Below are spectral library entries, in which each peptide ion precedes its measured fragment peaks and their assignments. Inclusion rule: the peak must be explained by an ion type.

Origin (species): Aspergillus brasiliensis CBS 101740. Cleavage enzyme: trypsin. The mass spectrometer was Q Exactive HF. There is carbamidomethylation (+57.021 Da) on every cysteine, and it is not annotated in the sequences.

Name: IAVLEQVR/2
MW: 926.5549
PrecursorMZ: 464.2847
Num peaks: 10
72.081 28 V immonium
86.097 100 L/I immonium
157.134 35 a2
175.119 20 y1
185.128 55 b2
402.244 7 y3
531.288 26 y4
644.371 48 y5
743.439 29 y6
814.478 20 y7
ID confidence: 0.99

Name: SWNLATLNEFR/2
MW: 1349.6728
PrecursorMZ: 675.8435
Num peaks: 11
120.081 49 F immonium
159.092 28 W immonium
175.119 20 y1
246.124 65 a2
274.118 87 b2
322.186 26 y2
388.163 32 b3
779.403 53 y6
850.440 100 y7
963.526 39 y8
1077.570 79 y9
ID confidence: 0.99

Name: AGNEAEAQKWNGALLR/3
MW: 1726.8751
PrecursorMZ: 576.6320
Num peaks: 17
129.066 16 b2
159.092 15 W immonium
172.071 16 GN internal
175.119 36 y1
243.109 23 b3
244.091 13 NE internal
301.114 12 GNE internal
355.118 26 b4-NH3
479.282 14 y8²⁺
529.342 30 y5
534.804 16 y9-NH3²⁺
634.346 25 y11-H2O²⁺
643.382 47 y6
678.869 17 y12²⁺
679.365 19 y12²⁺ M+1
829.464 100 y7
957.562 35 y8
ID confidence: 0.99

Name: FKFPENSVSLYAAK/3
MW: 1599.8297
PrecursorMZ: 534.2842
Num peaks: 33
120.081 77 F immonium
129.102 82 y1-H2O
130.086 10 y1-NH3
136.075 38 Y immonium
147.112 24 y1
159.113 14 SV-CO internal
187.107 5 SV internal
199.107 5 PE-CO internal
200.139 6 y2-H2O
201.124 12 y2-NH3
218.150 30 y2
227.103 13 PE internal
235.108 12 YA internal
245.127 8 FP internal
276.170 15 b2
289.187 36 y3
306.143 6 YAA internal
364.184 25 SLY internal
374.171 9 FPE internal
416.701 6 b7-H2O²⁺
423.237 15 b3
428.176 10 PENS internal
435.222 17 y4-NH3
452.249 49 y4
488.214 7 FPEN internal
565.332 16 y5
652.365 100 y6
751.434 17 y7
763.376 6 b6
832.402 9 b7-H2O
838.464 11 y8
850.401 11 b7
952.500 7 y9
ID confidence: 0.99

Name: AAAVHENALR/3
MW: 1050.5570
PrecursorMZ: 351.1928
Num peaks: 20
86.097 26 L/I immonium
110.072 53 H immonium
115.087 60 a2
143.082 28 b2
158.092 5 y1-NH3
175.119 24 y1
185.128 6 AL internal
209.140 5 VH-CO internal
237.133 6 VH internal
239.115 3 HE-CO internal
267.109 8 HE internal
271.174 3 y2-NH3
308.169 4 AVH internal
359.238 3 y3
370.195 100 y6²⁺
419.730 7 y7²⁺
455.249 7 y8²⁺
473.280 18 y4
602.325 49 y5
739.383 28 y6
ID confidence: 0.99